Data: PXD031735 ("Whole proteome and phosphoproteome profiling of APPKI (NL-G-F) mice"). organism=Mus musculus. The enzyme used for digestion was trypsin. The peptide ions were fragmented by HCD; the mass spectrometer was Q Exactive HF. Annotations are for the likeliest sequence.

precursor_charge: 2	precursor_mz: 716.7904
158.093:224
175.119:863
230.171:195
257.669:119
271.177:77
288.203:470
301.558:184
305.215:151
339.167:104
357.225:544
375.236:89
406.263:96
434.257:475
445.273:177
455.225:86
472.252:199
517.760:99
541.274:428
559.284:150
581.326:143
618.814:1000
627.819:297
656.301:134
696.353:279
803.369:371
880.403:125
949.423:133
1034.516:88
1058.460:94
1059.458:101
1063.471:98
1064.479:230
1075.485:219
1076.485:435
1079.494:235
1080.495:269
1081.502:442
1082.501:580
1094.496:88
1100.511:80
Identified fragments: y1 175.12; y2 288.20; b1 434.26; b2 581.33; b3 696.35; y1-NH3 158.09; y2-NH3 271.18; y3-H3PO4 357.23; y4-H3PO4 472.25; b5-H3PO4 880.40; a1 406.26; cleaved tag 305.22
Candidate: [+304.2071]-EFDS[+79.9663]DS[+79.9663]LR
Conf.: 0.99
Modifications: a TMTpro tag on the N-terminus, phosphorylation on S4 and phosphorylation on S6
Share of listed intensity explained: 36%
Taxon: Mus musculus
Neutral mass: 1431.566 Da